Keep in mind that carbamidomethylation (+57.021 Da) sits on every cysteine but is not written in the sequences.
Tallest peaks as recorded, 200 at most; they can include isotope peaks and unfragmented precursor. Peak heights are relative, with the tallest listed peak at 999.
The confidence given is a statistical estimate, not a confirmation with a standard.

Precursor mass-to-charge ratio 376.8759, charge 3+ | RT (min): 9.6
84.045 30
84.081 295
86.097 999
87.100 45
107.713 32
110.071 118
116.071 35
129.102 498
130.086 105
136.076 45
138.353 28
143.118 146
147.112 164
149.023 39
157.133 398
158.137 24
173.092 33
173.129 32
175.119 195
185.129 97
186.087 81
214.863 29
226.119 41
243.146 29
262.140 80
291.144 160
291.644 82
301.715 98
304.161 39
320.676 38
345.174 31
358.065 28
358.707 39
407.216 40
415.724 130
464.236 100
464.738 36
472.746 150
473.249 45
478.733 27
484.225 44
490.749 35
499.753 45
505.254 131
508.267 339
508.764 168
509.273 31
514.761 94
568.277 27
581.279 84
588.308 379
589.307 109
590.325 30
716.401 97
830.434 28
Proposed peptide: LANNKGNIER, very high
Formula: C46H81N17O16 | Calculated mass: 1127.6047 Da | Precursor mass error: +1.0 ppm | Matched intensity: 62% | Bonds covered: 7 of 9 | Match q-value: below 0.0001 | Protein match: Uncharacterized protein (100123908, A0A7M7QZR4) | Protein positions: 186-195 | Protein's organism: Nasonia vitripennis | Precursor neutral mass: 1127.606 Da
Peak annotations: imm. L/I 86.097, a2 157.133, y5 588.308, y9++ 508.267, imm. K-NH3 84.081, y1 175.119, y9++ M+1 508.764, y8++ 472.746, y7++ 415.724, y5 M+1 589.307, y8-NH3++ 464.236, y6 716.401, b2 185.129, internal-AN 186.087, y8++ M+1 473.249, imm. L/I M+1 87.100, y9-NH3++ 499.753, y7-NH3++ 407.216, y2 304.161, y6++ 358.707, y8-NH3++ M+1 464.738, imm. E-H2O 84.045, internal-NK 243.146, y7 830.434, a2 M+1 158.137

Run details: The sample was taken from Nasonia vitripennis. The digest was prepared with trypsin. The experiment used Q Exactive HF as its mass spectrometer.